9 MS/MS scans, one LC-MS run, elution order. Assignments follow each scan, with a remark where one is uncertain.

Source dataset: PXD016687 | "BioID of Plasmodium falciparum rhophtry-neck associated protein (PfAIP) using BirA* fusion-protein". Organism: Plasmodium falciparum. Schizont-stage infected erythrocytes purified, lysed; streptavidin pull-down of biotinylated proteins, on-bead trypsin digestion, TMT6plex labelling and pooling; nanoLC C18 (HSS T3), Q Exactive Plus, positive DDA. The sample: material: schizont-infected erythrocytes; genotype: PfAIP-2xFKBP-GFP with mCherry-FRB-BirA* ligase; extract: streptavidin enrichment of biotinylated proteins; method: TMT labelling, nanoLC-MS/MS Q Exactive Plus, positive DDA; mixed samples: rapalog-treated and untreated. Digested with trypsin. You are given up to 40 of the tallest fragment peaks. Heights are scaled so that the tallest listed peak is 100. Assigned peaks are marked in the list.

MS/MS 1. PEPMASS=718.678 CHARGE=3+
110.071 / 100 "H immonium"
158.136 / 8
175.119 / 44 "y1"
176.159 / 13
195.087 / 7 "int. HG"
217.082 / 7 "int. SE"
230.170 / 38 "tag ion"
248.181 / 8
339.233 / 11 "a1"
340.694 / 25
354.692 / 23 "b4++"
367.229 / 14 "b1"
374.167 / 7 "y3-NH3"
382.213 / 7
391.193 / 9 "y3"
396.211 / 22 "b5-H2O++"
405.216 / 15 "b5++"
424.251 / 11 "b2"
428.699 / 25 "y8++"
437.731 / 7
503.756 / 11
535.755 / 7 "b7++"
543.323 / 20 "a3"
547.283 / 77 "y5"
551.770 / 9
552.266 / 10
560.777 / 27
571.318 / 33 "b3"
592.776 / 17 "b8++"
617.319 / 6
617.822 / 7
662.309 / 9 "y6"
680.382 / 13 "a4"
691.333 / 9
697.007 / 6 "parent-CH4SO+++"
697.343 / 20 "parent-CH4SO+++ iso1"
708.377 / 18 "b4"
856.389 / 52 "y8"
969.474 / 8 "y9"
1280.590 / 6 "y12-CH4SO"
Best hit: (+229.16)-HGFHTM(+15.99)NNLHGDGVSER via the M+1 peak (confidence 99%)
Calculated mass: 2152.0071 Da

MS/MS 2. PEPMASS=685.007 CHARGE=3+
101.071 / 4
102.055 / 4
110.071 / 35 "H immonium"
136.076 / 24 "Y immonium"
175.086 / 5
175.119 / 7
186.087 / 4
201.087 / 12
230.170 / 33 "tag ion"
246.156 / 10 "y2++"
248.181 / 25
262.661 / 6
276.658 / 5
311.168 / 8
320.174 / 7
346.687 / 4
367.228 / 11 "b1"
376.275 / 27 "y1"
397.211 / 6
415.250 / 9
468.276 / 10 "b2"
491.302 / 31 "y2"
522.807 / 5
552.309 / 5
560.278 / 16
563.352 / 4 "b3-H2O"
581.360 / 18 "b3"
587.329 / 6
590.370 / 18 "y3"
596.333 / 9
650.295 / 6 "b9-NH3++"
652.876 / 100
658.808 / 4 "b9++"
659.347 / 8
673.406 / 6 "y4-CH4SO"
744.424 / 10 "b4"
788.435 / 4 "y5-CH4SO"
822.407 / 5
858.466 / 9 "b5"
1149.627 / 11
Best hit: (+229.16)-HTLYNNNN(+0.98)DM(+15.99)VDK(+229.16) (confidence 35%); (+229.16)-HTLYNNN(+0.98)NDM(+15.99)VDK(+229.16) (confidence 35%); (+229.16)-HTLYNN(+0.98)NNDM(+15.99)VDK(+229.16) (confidence 25%)

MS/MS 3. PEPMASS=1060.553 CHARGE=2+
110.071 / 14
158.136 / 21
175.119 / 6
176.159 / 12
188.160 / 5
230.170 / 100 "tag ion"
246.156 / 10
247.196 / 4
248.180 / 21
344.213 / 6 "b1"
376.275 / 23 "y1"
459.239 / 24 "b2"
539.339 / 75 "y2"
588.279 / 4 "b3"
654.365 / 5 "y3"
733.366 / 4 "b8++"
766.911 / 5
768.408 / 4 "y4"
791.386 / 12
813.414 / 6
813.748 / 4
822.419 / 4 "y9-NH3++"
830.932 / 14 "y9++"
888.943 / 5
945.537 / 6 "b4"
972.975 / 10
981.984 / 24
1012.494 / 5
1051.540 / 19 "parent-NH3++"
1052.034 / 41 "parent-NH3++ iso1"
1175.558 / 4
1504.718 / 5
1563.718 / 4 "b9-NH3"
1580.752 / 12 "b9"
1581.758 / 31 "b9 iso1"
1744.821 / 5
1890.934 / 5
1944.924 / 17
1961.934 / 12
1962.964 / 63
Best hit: (+229.16)-NDEK(+229.16)YNENDYK(+229.16) via the M+1 peak (confidence 95%)
Calculated mass: 2118.0838 Da

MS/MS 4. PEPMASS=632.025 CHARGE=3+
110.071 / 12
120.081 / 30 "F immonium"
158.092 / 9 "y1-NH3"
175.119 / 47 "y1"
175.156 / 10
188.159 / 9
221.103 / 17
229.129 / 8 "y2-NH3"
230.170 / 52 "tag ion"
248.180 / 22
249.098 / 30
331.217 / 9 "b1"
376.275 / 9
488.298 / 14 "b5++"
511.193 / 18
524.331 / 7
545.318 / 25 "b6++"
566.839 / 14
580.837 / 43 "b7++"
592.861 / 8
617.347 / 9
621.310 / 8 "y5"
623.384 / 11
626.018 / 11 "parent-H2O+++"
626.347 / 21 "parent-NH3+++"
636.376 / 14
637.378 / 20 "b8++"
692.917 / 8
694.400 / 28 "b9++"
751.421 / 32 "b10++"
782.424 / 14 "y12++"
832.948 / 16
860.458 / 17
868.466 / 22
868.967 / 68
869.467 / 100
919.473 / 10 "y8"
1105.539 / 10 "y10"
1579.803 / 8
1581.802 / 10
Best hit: (+229.16)-TTK(+229.16)GENAINNFAR (confidence 99%)
Calculated mass: 1893.0474 Da; Cleavage: one end was not made by the enzyme

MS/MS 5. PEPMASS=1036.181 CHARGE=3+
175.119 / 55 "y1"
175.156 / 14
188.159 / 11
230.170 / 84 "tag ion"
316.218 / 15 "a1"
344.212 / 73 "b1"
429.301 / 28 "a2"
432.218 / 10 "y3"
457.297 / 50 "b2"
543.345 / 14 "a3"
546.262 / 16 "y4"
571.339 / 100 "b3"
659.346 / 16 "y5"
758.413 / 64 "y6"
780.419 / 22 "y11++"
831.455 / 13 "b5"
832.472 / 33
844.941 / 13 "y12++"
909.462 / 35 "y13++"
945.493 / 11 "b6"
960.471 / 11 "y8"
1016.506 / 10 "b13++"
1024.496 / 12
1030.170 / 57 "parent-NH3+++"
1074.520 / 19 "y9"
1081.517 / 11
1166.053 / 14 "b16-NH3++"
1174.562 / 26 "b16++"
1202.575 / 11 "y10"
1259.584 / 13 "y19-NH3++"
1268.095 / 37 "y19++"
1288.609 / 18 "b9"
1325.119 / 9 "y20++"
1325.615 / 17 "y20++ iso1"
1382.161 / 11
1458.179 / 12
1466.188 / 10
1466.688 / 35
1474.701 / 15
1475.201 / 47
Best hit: (+229.16)-NLNPYNNNDEEK(+229.16)QNSDVLNQER via the M+1 peak (confidence 98%)
Calculated mass: 3104.5165 Da

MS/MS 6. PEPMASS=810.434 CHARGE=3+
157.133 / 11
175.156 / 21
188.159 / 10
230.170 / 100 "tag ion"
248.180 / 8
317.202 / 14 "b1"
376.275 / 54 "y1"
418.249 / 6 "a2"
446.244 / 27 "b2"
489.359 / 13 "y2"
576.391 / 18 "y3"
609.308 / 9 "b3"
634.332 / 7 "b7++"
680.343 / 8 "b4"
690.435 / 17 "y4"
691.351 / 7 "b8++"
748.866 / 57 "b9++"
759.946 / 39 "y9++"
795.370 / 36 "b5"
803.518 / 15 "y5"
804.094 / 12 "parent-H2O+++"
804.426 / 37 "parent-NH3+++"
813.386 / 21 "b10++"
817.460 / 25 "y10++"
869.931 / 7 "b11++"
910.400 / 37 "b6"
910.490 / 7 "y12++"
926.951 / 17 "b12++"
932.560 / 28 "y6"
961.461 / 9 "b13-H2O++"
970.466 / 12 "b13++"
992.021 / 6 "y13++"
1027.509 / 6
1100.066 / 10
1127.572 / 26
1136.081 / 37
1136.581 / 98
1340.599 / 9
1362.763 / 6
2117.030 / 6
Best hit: (+229.16)-SEYADDK(+229.16)NDELNSIK(+229.16) via the M+1 peak (confidence 99%)
Calculated mass: 2427.2738 Da

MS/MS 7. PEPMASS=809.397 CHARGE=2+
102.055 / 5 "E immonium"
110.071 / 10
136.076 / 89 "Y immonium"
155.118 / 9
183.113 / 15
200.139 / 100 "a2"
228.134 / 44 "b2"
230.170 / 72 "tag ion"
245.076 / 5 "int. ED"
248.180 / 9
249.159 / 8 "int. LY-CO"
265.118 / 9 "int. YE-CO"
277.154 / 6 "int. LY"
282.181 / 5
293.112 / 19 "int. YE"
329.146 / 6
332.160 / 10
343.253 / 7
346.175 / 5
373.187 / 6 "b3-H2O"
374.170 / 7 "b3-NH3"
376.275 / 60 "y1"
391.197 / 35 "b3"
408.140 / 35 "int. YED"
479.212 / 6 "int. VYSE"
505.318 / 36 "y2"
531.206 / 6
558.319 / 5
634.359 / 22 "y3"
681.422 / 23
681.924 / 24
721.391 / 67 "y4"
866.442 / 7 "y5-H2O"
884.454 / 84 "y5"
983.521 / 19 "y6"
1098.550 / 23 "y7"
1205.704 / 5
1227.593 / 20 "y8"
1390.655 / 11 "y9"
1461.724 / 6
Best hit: NLYEDVYSEEK(+229.16) (confidence 99%)
Calculated mass: 1616.7773 Da

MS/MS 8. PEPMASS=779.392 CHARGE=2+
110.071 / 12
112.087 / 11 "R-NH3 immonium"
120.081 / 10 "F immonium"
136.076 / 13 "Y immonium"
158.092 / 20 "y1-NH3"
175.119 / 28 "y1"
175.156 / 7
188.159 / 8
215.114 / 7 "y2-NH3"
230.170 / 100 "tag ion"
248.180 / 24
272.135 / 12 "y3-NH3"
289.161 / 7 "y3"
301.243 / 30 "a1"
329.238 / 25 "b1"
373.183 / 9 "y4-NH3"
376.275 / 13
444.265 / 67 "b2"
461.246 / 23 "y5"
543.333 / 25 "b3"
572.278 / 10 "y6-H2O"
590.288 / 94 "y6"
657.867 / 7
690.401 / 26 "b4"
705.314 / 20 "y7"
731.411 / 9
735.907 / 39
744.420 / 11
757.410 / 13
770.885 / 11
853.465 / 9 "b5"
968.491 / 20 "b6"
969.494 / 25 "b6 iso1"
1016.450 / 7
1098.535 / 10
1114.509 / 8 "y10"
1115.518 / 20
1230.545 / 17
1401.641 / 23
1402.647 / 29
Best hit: (+229.16)-VDVFYN(+0.98)EATGGR (confidence 99%)
Calculated mass: 1556.7674 Da

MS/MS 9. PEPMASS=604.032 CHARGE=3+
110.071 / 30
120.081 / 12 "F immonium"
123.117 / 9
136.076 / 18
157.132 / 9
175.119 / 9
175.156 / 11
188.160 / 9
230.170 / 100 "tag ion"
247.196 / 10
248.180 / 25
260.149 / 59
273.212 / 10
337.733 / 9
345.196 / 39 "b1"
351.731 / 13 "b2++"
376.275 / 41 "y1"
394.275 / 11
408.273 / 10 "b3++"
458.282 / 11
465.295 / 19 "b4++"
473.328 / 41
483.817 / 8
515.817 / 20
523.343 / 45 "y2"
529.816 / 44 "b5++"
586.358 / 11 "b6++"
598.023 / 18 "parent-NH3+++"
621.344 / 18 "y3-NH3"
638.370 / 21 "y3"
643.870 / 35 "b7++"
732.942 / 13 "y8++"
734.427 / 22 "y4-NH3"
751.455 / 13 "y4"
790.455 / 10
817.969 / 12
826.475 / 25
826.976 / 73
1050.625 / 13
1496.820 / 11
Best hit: (+229.16)-DK(+229.16)LNEIDFK(+229.16) via the M+1 peak (confidence 99%)
Calculated mass: 1808.0652 Da